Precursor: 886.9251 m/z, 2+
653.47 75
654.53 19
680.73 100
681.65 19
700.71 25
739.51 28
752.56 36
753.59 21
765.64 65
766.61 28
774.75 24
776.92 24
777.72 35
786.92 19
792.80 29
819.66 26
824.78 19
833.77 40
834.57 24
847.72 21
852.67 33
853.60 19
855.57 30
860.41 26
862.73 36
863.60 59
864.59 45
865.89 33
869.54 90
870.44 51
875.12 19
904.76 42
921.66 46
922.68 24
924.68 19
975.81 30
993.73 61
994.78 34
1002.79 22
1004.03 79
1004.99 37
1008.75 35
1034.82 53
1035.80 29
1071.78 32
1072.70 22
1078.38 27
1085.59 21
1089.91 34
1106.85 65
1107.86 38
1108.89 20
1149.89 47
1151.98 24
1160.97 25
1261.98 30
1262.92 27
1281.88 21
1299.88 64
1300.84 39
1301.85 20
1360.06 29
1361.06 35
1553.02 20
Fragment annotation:
y7 765.64
y9 +GV 921.66
y10 +L 1034.82
b6 739.51
b7 +L 852.67
b9 +GV 1008.75
y8-NH3 847.72
y7 M+1 766.61
b7 M+1 853.60
y9 M+1 922.68
y10 M+1 1035.80
Candidate: VDM(ox)DYVLGVGGFDLEK [90%]
Modifications: oxidation on M3
Elemental formula: C79H121N17O27S
Monoisotopic mass: 1771.8339 Da
Precursor mass error: +1.0 ppm
Share of listed intensity explained: 17%
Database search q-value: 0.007
Residues the ladder does not order: V1-V6, G8-V9, G10-K16

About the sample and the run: Organism of origin: Selaginella moellendorffii. The peptides come from proteins digested with trypsin. The mass spectrometer used for acquisition was Orbitrap Fusion Lumos. Low-resolution MS/MS; allow 0.5 m/z on fragment masses.